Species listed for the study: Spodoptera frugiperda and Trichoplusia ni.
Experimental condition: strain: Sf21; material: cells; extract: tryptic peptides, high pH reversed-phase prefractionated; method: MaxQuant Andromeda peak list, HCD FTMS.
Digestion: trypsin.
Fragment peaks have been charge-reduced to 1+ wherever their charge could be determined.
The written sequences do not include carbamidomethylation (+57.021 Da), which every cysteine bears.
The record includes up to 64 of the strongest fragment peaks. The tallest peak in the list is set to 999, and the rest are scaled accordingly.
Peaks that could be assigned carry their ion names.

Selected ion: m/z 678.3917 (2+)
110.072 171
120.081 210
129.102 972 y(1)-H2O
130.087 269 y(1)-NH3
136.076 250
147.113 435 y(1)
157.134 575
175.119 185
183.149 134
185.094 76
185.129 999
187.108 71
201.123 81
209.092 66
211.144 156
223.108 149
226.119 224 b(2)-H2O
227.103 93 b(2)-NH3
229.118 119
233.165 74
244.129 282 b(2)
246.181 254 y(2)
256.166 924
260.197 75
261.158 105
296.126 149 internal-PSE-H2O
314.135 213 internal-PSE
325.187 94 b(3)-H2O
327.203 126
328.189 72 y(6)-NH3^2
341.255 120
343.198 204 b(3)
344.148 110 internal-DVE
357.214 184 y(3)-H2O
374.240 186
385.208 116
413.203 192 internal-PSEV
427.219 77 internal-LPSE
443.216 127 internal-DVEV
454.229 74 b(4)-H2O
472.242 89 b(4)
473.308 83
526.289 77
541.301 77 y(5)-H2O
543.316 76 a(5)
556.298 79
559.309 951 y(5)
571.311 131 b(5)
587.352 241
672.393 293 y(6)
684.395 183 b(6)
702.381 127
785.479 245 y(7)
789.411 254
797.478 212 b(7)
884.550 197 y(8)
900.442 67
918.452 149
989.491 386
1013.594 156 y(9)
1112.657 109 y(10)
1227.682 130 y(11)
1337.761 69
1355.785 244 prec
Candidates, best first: {"KDVEVILPSEVK": "near certain, 99%"}
Mods: none; Molecular formula: C61H106N14O20; Monoisotopic mass: 1354.7708 Da; Intensity explained: 52%; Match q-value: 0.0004; Stretches of unproven order: P8-E10